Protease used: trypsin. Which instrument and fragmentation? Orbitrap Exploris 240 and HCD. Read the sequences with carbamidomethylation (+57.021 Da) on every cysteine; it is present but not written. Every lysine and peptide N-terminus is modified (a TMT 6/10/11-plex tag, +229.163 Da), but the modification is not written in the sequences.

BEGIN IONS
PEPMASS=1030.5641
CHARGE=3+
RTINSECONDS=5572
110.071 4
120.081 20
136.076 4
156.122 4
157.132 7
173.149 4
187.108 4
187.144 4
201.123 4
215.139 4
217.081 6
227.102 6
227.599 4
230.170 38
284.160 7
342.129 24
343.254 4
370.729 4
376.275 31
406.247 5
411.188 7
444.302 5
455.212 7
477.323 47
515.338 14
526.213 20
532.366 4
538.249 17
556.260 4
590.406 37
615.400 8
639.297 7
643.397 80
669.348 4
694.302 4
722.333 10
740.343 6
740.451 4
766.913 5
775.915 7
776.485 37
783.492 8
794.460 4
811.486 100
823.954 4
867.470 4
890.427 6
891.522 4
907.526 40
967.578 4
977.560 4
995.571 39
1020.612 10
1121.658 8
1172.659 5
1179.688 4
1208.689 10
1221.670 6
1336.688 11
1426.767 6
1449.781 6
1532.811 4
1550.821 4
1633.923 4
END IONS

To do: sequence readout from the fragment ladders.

Taking the precursor at m/z 1030.5641 with its charge of 3+, we get a neutral mass of 3088.670 Da.

Stepping through the y ions from the C-terminus, beginning from water plus a proton (19.018):
y1 376.275: +357.257 = K(+229.16)
y2 477.323: +101.048 = T
y3 590.406: +113.083 = L/I
y4 776.485: +186.079 = W
y5 907.526: +131.041 = M
y6 1020.612: +113.086 = L/I
y7 1121.658: +101.046 = T
y8 1208.689: +87.031 = S
y10 1426.767: +218.078 = a gap consistent with A + M(+15.99), or M + S
Last y ion to MH+: 1662.91 = a stretch that the mass alone does not identify

The b series is read from the N-terminus and starts from a proton (1.007):
b1 343.254: +342.247 = L/I with the terminal +229.16
b2 444.302: +101.048 = T
b3 515.338: +71.036 = A
b4 643.397: +128.059 = Q
b5 740.451: +97.054 = P
b6 811.486: +71.035 = A
b8 995.571: +184.085 = a gap consistent with P + S
b10 1221.670: +226.099 = a gap consistent with E + P
b11 1336.688: +115.018 = D
b12 1449.781: +113.093 = L/I
b13 1550.821: +101.040 = T

Across the two ladders, b 1550.821 to the complement of y 1426.767: 113.10 = L/I

Combined: LTAQPA{184.085}{226.099}DLTL{218.078}STLMWLTK. These steps give only the mass of each gap. I and L are not distinguished.

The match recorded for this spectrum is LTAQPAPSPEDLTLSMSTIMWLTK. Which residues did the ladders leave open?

Gap 184.085 -> PS (184.085)
Gap 226.099 -> PE (226.095)
Gap 218.078 -> SM (218.073)
The whole peptide comes to 3088.659 Da, against 3088.670 measured.

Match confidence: 99%
Peak labels: 811.49 = b6; 643.40 = b4; 477.32 = y2; 907.53 = y5; 995.57 = b8; 230.17 = intact tag; 776.49 = y4; 590.41 = y3; 376.28 = y1; 342.13 = internal-PED; 526.21 = internal-PSPED; 515.34 = b3; 1336.69 = b11; 1208.69 = y8; 1020.61 = y6; 783.49 = a6; 615.40 = a4; 1121.66 = y7; 639.30 = internal-PSPEDL; 455.21 = internal-PEDL; 411.19 = internal-PSPE; 1449.78 = b12; 1221.67 = b10; 227.10 = internal-PE; 1426.77 = y10; 444.30 = b2; 740.45 = b5; 977.56 = b8-H2O; 187.14 = internal-LT-CO; 1532.81 = b13-H2O; 556.26 = internal-PEDLT; 967.58 = a8; 669.35 = internal-PEDLTL; 794.46 = b6-NH3; 343.25 = b1; 201.12 = internal-LS; 1550.82 = b13; 215.14 = internal-LT